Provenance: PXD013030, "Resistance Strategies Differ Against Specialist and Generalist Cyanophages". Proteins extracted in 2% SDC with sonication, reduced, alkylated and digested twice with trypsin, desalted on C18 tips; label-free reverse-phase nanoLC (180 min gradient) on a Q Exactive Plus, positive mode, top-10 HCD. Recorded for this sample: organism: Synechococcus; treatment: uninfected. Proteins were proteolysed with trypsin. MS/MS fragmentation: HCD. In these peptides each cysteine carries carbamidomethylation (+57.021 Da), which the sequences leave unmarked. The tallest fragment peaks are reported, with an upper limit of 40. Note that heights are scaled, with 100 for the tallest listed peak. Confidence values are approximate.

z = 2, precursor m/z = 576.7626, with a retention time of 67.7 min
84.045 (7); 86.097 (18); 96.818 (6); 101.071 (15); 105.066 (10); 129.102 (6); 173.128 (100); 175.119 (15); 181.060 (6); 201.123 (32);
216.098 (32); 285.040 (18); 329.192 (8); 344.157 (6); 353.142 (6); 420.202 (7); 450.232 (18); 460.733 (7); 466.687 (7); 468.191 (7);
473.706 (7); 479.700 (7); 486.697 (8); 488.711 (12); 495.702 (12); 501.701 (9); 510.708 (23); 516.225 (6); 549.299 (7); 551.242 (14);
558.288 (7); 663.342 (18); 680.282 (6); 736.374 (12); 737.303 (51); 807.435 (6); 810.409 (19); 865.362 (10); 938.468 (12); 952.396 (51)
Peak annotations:
| m/z | ion |
|---|---|
| 84.045 | E-18 immonium |
| 86.097 | L/I immonium |
| 101.071 | Q immonium |
| 173.128 | a2 |
| 175.119 | y1 |
| 201.123 | b2 |
| 420.202 | y3 |
| 468.191 | y8-17(2+) |
| 551.242 | y4 |
| 680.282 | y5 |
| 737.303 | y6 |
| 865.362 | y7 |
| 952.396 | y8 |
Peptide candidates:
- SISQGEMMNR, 99%
Formula: C44H77N15O17S2; Precursor error: +3.7 ppm; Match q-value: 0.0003; Residues whose order the peaks leave open: S1-I2, M8-N9
Probable second peptide in the scan: TNQFNVSTSR (2+, m/z 577.28): b2 216.098, b3 344.157, y4 450.232, y5 549.299, y6 663.342, y7 810.409, y8 938.468